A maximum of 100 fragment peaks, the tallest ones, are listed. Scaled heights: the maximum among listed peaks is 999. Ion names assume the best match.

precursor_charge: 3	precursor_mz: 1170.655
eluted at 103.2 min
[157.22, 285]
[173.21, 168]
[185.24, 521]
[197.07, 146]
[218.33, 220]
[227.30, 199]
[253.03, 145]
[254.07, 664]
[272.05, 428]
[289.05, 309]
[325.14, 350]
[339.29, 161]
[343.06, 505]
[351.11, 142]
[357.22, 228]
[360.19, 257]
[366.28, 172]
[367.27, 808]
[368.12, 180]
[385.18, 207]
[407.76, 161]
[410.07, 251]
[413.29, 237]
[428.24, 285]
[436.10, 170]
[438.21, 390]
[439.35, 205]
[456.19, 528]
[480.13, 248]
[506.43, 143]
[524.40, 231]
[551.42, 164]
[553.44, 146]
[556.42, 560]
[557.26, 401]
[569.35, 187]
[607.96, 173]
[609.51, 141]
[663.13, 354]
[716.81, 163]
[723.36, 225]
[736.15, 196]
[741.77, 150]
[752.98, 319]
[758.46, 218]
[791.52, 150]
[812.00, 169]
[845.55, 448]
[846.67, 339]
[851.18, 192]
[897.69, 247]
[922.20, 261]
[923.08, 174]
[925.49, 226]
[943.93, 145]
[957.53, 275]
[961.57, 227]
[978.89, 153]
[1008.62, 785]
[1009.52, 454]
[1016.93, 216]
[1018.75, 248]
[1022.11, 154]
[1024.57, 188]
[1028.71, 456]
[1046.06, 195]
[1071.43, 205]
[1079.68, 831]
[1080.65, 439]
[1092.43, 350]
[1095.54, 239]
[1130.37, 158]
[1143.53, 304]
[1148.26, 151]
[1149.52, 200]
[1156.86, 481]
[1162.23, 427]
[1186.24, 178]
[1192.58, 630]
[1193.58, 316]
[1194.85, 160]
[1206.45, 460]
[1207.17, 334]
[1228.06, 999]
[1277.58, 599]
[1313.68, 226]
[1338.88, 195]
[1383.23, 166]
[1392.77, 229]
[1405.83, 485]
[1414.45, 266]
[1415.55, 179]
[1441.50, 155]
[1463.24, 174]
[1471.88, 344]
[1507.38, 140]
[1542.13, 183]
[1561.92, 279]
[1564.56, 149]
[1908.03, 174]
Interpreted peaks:
y2 218.33
y4 360.19
y6 556.42
y8 758.46
y9 845.55
y10 1008.62
y11 1079.68
y21++ 1092.43
y24++ 1228.06
y25++ 1277.58
b2 185.24
b4 385.18
b6 569.35
b10 957.53
b22+++ 736.15
b4-H2O 367.27
b6-H2O 551.42
a2 157.22
y12 or y23++ 1192.58
b4-H2O isotope 368.12
y10 isotope 1009.52
y11 isotope 1080.65
Match: LASIALDGTDVASIKPLLK[+43.0058]GPTLLAYSSDPVAAAK (0.70); LASIALDGTDVASIK[+43.0058]PLLKGPTLLAYSSDPVAAAK (0.15); other (0.15)
The site of the modification is ambiguous.
Protein match: Large ribosomal subunit protein uL10 (rplJ, A9W8N6)
Protein positions: 57-91
Taxon: Methylorubrum extorquens
Precursor neutral mass: 3508.943 Da

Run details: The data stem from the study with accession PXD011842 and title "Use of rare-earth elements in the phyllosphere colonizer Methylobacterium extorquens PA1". Taxonomy: Methylorubrum extorquens PA1. Recorded for this sample: strain: PA1; material: bacterial cells. Protease used: trypsin. Precursors were fragmented using HCD; instrument: Orbitrap Fusion. Expect fragment mass errors of up to 0.5 m/z.